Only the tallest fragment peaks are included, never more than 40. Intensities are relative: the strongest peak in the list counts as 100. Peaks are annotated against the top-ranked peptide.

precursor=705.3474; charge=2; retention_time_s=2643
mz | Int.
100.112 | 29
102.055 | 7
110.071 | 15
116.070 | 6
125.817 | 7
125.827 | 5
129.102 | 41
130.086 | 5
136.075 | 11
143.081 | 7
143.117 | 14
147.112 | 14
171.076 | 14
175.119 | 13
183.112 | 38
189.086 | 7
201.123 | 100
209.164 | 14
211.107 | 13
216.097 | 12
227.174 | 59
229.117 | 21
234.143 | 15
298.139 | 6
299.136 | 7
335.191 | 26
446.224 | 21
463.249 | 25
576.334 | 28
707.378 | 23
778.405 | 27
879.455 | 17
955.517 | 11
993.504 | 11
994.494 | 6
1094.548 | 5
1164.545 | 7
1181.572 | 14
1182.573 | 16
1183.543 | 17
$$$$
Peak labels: 147.11 = y1 +K | 234.14 = y2 +S | 335.19 = y3 +T | 463.25 = y4 +Q | 576.33 = y5 +I | 707.38 = y6 +M | 778.41 = y7 +A | 879.46 = y8 +T | 993.50 = y9 +N | 1094.55 = y10 +T | 1181.57 = y11 +S | 229.12 = b2 +EV | 129.10 = y1-H2O | 130.09 = y1-NH3 | 446.22 = y4-NH3 | 1164.55 = y11-NH3 | 211.11 = b2-H2O | 298.14 = b3-H2O | 102.06 = a1 | 201.12 = a2 | 171.08 = ST-H2O internal | 189.09 = ST internal | 216.10 = TN internal | 1182.57 = y11 isotope
Peptide: EVSTNTAMIQTSK [0.99]
Modifications: none
Elemental formula: C57H100N16O23S
Theoretical neutral mass: 1408.6868 Da
Precursor error: -4.6 ppm
Intensity explained: 65%
Bonds covered: 11 of 12
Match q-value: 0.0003
Organism: Homo sapiens
Observed mass: 1408.680 Da

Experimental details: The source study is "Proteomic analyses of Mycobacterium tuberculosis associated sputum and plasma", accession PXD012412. Species in the dataset: Mycobacterium tuberculosis and Homo sapiens. Sample details: extract: FASP tryptic digest. Protease for the digest: trypsin. The peptide ions were fragmented by HCD; the mass spectrometer was Q Exactive.